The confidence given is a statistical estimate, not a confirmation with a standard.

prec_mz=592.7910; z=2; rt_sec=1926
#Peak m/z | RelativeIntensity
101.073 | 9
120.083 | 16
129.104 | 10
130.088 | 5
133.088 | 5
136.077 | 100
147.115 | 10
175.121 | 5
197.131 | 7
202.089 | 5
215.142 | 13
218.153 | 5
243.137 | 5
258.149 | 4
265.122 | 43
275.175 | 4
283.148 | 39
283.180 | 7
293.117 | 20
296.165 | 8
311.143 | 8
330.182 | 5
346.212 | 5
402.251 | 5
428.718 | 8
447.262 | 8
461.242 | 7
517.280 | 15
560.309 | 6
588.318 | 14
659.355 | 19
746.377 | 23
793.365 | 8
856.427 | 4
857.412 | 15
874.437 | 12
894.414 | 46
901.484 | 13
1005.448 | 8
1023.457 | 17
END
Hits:
#1 YFQGEVNEAK (99%)
Modified residues: none
Elemental formula: C53H77N13O18
Calculated monoisotopic mass: 1183.5510 Da
Matched intensity: 49%
Bonds covered: 6 of 9
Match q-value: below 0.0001
Observed mass: 1183.567 Da
Fragment annotation: {"147.115": "y1", "218.153": "y2", "461.242": "y4", "560.309": "y5", "746.377": "y7", "874.437": "y8", "311.143": "b2", "129.104": "y1-H2O", "130.088": "y1-NH3", "856.427": "y8-H2O", "857.412": "y8-NH3", "428.718": "y8-H2O(2+)", "283.148": "a2", "101.073": "Q immonium", "120.083": "F immonium", "136.077": "Y immonium"}

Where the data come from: The sample: material: bacterial cells; medium: meat simulation medium; time: exponential growth phase. Digest: trypsin. The instrument in this experiment was Q Exactive HF-X; ions were fragmented by HCD.